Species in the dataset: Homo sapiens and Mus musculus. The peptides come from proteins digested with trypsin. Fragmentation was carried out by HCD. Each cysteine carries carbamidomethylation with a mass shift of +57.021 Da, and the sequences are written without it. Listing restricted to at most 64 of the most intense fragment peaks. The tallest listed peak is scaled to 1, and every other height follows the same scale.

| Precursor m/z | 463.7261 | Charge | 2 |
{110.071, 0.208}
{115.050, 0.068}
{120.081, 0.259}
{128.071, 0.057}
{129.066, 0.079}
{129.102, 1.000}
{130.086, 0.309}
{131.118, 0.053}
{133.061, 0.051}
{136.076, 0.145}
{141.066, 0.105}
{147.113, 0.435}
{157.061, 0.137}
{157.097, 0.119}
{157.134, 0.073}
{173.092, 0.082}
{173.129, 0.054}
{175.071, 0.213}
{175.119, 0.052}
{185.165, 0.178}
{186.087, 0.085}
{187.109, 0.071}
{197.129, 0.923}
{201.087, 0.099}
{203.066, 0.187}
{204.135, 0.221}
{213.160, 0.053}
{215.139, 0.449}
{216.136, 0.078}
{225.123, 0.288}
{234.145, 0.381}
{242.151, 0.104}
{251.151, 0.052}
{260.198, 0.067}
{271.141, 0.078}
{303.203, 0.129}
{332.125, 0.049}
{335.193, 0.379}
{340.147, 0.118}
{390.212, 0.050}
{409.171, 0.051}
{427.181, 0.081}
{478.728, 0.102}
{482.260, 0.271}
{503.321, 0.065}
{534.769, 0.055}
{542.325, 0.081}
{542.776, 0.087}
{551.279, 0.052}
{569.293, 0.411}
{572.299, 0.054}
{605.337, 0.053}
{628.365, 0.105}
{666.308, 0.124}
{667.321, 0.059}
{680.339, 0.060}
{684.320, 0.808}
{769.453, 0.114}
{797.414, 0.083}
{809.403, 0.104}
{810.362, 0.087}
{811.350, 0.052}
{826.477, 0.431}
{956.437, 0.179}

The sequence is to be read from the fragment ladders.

Given a precursor m/z of 463.7261 and a charge of 2+, the neutral mass equals 925.438 Da.

Reading the y ions from the C-terminus, with water plus a proton (19.018) as the start:
y1 147.113: +128.095 = K
y2 234.145: +87.032 = S
y3 335.193: +101.048 = T
y4 482.260: +147.067 = F
y5 569.293: +87.033 = S
y6 684.320: +115.027 = D
From the final y ion to the whole peptide (MH+): 242.12 = a gap (could be E + L/I, or K + N, in either order)

From these steps alone: <gap 242.12>DSFTSK.

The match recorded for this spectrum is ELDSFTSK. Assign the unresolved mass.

EL weighs 242.127, for the gap of 242.12.
The whole peptide comes to 925.439 Da, against 925.438 measured.

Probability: 0.99
Marked peaks:
m/z 120.081: immonium F
m/z 129.102: y1-H2O
m/z 130.086: y1-NH3
m/z 147.113: y1
m/z 175.071: DS-CO internal
m/z 203.066: DS internal
m/z 215.139: a2
m/z 216.136: y2-H2O
m/z 225.123: b2-H2O
m/z 234.145: y2
m/z 335.193: y3
m/z 340.147: b3-H2O
m/z 427.181: b4-H2O
m/z 482.260: y4
m/z 551.279: y5-H2O
m/z 569.293: y5
m/z 666.308: y6-H2O
m/z 684.320: y6